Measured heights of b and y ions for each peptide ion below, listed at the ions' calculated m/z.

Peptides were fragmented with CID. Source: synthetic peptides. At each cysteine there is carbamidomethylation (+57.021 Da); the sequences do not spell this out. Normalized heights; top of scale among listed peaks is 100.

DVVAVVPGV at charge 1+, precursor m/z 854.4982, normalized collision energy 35
272.160	1	y3
314.171	4	b3
371.229	4	y4
385.208	14	b4
470.297	1	y5
484.277	43	b5
541.334	1	y6
583.345	100	b6
640.403	1	y7
680.398	1	b7
737.419	2	b8
739.471	1	y8

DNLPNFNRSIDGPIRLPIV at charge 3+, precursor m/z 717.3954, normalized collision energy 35
230.077	6	b2
231.170	1	y2
299.208	1	y5^2+
328.223	3	y3
343.161	6	b3
404.276	4	y7^2+
432.787	1	y8^2+
440.214	1	b4
441.307	2	y4
486.238	2	b8^2+
490.300	2	y9^2+
529.754	2	b9^2+
546.842	2	y10^2+
554.257	2	b5
586.296	11	b10^2+
590.358	3	y11^2+
597.408	7	y5
643.810	11	b11^2+
668.409	9	y12^2+
672.321	15	b12^2+
701.325	5	b6
710.492	1	y6
725.430	2	y13^2+
777.389	3	b14^2+
798.965	3	y14^2+
807.545	7	y7
815.368	2	b7
855.440	7	b15^2+
855.986	7	y15^2+
864.567	10	y8
904.513	100	y16^2+
911.982	20	b16^2+
961.055	9	y17^2+
971.469	1	b8
979.594	15	y9
1017.050	25	b18^2+
1018.076	13	y18^2+
1058.501	1	b9
1092.678	1	y10
1171.585	1	b10
1179.710	1	y11
1286.612	1	b11
1343.634	1	b12

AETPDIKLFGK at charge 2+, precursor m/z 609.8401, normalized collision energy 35
201.087	8	b2
204.134	2	y2
302.135	11	b3
351.203	4	y3
353.237	1	y6^2+
378.200	1	b7^2+
399.187	1	b4
410.750	4	y7^2+
434.742	1	b8^2+
459.276	43	y8^2+
464.287	4	y4
508.277	1	b9^2+
509.800	100	y9^2+
514.214	3	b5
536.787	3	b10^2+
574.322	3	y10^2+
592.382	17	y5
627.298	3	b6
705.466	11	y6
755.393	1	b7
820.493	5	y7
868.477	2	b8
917.545	48	y8
1015.546	4	b9
1018.593	9	y9
1072.567	9	b10

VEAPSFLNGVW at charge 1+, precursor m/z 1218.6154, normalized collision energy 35
361.187	1	y3
397.208	1	b4
475.230	1	y4
484.240	1	b5
588.314	3	y5
631.309	3	b6
735.382	3	y6
744.393	11	b7
822.414	1	y7
858.436	7	b8
915.457	10	b9
919.467	40	y8
990.504	29	y9
1014.525	100	b10
1119.547	1	y10